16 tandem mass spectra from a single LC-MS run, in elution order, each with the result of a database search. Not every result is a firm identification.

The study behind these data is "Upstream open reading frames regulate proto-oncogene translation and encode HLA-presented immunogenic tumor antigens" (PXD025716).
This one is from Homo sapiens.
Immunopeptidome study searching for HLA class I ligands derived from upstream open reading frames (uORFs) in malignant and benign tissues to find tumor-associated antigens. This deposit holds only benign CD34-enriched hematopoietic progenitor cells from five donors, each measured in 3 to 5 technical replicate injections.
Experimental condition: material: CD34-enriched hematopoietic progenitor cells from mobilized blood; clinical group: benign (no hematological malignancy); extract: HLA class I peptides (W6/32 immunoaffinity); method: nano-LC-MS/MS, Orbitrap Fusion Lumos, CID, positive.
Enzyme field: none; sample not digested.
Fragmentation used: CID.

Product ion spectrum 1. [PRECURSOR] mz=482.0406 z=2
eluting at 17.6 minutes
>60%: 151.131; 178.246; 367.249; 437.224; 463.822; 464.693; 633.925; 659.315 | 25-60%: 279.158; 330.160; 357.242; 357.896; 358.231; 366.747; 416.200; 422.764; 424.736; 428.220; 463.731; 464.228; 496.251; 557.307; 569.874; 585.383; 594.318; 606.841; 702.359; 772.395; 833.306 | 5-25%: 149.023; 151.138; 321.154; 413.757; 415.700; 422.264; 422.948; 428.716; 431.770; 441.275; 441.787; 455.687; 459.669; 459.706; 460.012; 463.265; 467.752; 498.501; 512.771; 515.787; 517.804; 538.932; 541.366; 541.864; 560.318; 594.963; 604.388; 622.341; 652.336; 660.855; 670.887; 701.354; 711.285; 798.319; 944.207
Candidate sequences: none found

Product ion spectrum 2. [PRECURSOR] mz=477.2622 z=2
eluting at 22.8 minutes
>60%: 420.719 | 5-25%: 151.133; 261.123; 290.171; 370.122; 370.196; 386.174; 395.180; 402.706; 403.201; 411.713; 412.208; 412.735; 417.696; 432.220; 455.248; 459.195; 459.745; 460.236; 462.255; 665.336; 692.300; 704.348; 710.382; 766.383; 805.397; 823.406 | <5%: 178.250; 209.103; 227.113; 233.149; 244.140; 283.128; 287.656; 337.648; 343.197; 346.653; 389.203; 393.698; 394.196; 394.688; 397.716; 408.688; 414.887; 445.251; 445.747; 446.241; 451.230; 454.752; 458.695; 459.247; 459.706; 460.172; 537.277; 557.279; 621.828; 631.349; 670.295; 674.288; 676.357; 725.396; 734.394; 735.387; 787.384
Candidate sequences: unidentified

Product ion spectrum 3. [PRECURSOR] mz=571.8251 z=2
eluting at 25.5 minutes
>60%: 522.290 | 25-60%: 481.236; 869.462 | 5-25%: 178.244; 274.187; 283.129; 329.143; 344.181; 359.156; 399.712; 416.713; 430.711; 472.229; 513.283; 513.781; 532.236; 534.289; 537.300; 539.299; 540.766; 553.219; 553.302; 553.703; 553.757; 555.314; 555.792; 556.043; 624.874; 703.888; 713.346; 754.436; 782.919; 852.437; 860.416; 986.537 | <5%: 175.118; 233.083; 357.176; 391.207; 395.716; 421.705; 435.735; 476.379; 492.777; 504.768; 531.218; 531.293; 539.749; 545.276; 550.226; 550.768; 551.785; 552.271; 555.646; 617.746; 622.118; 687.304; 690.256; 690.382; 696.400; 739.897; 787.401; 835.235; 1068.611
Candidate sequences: none found

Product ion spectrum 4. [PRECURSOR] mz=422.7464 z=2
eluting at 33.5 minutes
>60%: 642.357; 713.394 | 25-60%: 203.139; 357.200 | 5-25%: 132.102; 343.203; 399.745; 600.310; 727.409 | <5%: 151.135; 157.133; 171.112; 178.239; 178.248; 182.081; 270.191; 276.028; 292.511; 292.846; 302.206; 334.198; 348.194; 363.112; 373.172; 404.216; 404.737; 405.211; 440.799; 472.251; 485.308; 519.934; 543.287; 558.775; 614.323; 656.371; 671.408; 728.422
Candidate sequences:
* IRSDAVAL [95%]
Share of listed intensity explained: 80%
Backbone bonds with an ion: 5 of 7
Protein: Peroxisomal acyl-coenzyme A oxidase 1 (ACOX1, Q15067)
Fragment ions:
y_1	132.102
internal-AV	171.112
y_2	203.139
b_2	270.191
y_3	302.206
b_7-H2O++	348.194
b_7++	357.200
internal-SDAV	373.172
b_4	472.251
b_5	543.287
b_6	642.357
b_7	713.394

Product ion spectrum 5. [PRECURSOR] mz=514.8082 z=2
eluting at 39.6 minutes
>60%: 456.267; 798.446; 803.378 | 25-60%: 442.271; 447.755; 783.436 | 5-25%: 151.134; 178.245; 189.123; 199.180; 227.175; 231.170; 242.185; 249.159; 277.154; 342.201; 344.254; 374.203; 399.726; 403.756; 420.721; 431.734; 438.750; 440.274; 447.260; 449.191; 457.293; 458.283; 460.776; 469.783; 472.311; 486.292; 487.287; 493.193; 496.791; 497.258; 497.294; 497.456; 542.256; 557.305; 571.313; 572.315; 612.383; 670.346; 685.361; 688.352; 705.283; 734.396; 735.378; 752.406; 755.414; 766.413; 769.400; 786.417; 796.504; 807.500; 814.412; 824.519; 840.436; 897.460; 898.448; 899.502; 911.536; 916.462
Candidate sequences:
* KQSNVQILV [80%]
Fragment ions:
y_2	231.170
y_3	344.254
b_7++	399.726
b_8-H2O++	447.260
b_8-NH3++	447.755
b_8++	456.267
y_4	472.311
b_5	557.305
b_6	685.361
b_7	798.446
b_8	911.536
Apparently also in the isolation window: YLQQHVAGL, 2+, precursor 514.78. Ions: y_2 189.123, b_2 277.154, y_7 752.406, b_6 769.400, b_7 840.436, b_8 897.460

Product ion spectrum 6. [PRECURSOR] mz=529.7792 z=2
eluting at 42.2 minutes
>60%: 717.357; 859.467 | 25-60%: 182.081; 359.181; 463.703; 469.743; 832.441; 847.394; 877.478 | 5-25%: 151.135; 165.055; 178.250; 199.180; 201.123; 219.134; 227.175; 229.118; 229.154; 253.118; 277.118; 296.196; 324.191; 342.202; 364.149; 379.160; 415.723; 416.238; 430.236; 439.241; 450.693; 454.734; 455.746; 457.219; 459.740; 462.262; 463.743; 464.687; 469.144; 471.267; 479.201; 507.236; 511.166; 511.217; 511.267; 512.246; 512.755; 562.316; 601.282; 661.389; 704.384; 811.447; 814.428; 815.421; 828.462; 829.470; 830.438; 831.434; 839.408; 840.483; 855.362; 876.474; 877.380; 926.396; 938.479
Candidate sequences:
* EVIPTHTVY [60%]
Fragment ions:
y_1	182.081
a_2	201.123
b_2	229.118
b_3-H2O	324.191
b_3	342.202
y_6++	359.181
y_7++	415.723
b_8-H2O++	430.236
b_8++	439.241
y_6	717.357
y_7	830.438
b_8-H2O	859.467
b_8	877.478

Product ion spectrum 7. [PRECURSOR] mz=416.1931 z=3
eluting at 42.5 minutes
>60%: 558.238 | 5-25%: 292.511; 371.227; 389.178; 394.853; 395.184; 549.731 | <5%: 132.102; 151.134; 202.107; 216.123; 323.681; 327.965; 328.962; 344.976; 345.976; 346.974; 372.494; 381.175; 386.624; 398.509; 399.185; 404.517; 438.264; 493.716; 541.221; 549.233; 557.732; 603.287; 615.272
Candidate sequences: none found

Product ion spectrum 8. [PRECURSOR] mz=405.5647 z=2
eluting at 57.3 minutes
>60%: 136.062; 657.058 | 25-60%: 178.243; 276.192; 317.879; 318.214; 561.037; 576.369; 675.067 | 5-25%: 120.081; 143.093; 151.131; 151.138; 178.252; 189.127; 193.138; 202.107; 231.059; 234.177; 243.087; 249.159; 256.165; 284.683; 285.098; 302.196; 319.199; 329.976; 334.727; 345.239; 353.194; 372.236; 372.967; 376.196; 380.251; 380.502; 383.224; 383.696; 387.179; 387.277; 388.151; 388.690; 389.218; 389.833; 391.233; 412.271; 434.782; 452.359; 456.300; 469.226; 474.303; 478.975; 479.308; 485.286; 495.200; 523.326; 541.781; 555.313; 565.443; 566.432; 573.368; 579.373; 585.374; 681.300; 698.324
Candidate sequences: unknown

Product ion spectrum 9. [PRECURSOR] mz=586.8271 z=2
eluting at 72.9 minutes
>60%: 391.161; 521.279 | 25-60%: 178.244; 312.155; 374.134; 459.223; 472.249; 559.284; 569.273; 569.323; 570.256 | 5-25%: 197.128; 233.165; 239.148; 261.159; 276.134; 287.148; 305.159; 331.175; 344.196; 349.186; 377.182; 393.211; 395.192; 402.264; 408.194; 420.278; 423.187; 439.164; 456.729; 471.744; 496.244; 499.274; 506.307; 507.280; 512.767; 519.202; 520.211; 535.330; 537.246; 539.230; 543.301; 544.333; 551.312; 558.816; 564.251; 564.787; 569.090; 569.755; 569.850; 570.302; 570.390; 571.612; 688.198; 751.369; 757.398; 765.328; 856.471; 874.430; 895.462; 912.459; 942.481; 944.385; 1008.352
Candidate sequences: unknown

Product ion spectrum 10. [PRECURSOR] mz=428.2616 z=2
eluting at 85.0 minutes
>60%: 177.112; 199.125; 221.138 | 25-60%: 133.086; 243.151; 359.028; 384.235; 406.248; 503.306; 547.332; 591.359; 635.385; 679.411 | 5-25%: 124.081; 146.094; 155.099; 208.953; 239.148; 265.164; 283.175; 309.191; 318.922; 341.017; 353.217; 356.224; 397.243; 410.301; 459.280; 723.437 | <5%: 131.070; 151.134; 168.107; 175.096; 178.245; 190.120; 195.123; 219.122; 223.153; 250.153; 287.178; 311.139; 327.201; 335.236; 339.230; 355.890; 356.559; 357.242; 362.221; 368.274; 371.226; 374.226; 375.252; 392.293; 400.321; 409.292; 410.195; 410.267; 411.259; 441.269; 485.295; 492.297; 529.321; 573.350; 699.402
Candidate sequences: no reliable match

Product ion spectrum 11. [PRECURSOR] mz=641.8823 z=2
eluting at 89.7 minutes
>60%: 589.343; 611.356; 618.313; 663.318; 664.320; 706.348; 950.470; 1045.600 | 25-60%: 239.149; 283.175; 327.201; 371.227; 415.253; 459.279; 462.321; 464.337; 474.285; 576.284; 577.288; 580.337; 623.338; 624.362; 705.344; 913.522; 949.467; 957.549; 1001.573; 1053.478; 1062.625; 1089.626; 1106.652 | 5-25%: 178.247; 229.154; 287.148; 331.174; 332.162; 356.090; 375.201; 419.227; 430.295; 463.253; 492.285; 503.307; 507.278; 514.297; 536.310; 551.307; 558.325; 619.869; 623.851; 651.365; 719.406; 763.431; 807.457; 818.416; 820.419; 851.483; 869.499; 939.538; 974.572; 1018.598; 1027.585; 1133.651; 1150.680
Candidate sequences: unknown

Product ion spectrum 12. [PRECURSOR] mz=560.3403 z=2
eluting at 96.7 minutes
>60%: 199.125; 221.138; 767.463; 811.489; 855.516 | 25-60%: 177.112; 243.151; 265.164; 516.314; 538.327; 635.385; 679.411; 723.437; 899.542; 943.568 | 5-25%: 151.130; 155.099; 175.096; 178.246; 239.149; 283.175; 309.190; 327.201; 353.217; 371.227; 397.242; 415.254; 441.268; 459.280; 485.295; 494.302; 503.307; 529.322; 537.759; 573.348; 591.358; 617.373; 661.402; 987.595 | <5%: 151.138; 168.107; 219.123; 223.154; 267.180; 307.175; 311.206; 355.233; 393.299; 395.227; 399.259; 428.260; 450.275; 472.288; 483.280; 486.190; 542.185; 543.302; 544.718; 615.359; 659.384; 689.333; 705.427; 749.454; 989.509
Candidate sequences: no confident match

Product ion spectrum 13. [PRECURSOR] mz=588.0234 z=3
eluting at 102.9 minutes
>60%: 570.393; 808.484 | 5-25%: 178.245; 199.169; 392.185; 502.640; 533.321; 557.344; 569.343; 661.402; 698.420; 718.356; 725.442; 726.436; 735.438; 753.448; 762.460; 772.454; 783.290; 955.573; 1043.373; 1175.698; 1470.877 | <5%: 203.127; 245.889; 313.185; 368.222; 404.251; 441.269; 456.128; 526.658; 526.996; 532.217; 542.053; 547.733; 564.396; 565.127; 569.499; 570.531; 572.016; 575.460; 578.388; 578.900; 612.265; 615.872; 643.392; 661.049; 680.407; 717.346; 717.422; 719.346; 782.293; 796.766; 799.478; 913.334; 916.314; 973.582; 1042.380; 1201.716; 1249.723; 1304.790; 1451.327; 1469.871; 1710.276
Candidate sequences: unidentified

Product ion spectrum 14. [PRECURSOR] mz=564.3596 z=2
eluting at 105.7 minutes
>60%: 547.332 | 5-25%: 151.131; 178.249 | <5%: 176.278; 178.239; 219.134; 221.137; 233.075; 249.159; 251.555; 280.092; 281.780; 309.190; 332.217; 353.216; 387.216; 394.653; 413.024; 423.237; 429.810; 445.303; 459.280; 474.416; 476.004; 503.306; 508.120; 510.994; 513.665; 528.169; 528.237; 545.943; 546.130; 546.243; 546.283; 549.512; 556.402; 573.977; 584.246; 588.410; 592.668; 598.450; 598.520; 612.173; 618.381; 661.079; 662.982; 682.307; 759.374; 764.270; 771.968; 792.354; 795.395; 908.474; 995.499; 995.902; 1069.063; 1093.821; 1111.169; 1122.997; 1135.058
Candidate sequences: unidentified

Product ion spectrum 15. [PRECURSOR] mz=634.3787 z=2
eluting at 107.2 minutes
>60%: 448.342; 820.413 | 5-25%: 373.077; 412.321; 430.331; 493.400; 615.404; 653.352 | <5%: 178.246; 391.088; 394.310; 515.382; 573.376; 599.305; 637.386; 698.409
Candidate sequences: not identified

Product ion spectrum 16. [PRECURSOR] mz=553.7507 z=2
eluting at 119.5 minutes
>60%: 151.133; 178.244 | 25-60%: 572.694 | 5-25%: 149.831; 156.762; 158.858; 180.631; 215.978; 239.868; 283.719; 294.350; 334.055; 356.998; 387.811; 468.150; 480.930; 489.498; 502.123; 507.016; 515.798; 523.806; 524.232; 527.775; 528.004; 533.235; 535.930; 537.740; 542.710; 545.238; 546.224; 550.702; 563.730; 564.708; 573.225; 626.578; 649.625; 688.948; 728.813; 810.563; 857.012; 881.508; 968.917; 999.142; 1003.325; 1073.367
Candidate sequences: unassigned